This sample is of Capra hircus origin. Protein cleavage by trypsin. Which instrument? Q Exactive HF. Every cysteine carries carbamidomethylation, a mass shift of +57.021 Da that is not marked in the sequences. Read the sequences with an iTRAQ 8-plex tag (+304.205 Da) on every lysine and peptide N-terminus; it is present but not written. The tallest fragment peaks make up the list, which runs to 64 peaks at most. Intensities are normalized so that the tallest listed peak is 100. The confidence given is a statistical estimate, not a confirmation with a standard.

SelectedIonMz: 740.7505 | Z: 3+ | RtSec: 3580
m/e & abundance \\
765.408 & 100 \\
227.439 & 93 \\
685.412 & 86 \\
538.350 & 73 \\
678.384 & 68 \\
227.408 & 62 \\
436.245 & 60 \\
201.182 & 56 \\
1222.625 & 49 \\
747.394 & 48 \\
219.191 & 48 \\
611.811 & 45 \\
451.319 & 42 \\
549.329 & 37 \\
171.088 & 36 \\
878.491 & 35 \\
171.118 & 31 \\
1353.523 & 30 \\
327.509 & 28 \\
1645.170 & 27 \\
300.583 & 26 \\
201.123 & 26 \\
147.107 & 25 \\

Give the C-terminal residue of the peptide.
Lysine, symbol K.

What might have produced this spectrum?
  MLESITNELSLFSK, very high

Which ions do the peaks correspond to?
451.319 -> y1; 538.350 -> y2; 685.412 -> y3; 436.245 -> b1; 549.329 -> b2; 678.384 -> b3; 765.408 -> b4; 878.491 -> b5; 1222.625 -> b8; 747.394 -> b4-H2O; 201.123 -> internal SI

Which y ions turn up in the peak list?
y1, y2 and y3.

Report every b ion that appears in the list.
b1, b2, b3, b4, b5 and b8.